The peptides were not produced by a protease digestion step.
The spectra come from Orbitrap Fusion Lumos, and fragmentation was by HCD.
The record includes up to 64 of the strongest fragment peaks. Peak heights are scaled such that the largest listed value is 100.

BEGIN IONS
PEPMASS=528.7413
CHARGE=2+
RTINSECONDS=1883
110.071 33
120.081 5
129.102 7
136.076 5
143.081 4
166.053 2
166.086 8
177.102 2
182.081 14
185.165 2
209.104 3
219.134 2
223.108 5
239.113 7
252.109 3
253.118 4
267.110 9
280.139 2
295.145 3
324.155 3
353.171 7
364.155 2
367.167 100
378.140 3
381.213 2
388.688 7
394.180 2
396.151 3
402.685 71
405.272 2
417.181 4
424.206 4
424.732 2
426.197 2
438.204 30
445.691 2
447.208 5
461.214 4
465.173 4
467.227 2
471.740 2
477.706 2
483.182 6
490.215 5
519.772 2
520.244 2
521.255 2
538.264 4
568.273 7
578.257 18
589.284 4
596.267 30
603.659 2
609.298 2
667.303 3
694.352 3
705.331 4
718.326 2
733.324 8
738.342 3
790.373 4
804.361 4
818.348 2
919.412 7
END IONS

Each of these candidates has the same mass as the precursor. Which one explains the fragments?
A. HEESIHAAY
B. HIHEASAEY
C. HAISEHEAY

Answer A: HEESIHAAY. b and y ions with a match: 15 for A, 3 for B and 8 for C.

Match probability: 0.99
Fragment matches:
110.07,imm(H)
136.08,imm(Y)
143.08,internal AA
182.08,y1
209.10,internal HA
239.11,a2
253.12,y2
267.11,b2
280.14,internal HAA
324.16,y3
367.17,b6^2+
378.14,b3-H2O
396.15,b3
402.69,b7^2+
438.20,b8^2+
461.21,y4
465.17,b4-H2O
467.23,internal ESIH
483.18,b4
568.27,a5
578.26,b5-H2O
596.27,b5
705.33,a6
733.32,b6
790.37,y7
804.36,b7
919.41,y8